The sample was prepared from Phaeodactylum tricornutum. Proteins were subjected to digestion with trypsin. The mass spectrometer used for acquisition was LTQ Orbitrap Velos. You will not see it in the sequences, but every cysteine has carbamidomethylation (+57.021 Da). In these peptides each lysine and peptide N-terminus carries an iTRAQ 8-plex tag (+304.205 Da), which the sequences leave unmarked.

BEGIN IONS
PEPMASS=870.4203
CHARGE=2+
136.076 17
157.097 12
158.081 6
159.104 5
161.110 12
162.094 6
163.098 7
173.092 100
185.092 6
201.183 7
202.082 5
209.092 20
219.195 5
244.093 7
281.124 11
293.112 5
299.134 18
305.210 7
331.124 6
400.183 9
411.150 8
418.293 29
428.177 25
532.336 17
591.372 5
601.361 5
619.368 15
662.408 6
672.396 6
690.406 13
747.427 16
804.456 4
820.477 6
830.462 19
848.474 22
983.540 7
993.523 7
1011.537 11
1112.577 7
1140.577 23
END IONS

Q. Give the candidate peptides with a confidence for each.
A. LNSAGTYEPSNEPG (confidence 0.99)

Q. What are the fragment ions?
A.
173.092 y2
418.293 b1
428.177 EPSN internal
1140.577 b8
848.474 b6
830.462 b6-H2O
299.134 PSN internal
532.336 b2
136.076 imm Y
747.427 b5
619.368 b3
690.406 b4
157.097 PS-CO internal
1011.537 b7
281.124 PSN-H2O internal
244.093 NE internal
1112.577 a8
993.523 b7-H2O
305.210 whole tag
983.540 a7
331.124 SNE internal
185.092 PS internal
820.477 a6
672.396 b4-H2O
662.408 a4
202.082 NS internal
293.112 YE internal
591.372 a3
601.361 b3-H2O

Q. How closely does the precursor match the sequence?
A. From the calculated m/z, 870.4231, an error of -3.2 ppm follows.

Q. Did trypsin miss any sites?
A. None.

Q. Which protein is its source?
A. fructose-bisphosphate aldolase (Fba3, B7G4R3), residues 351 to 364.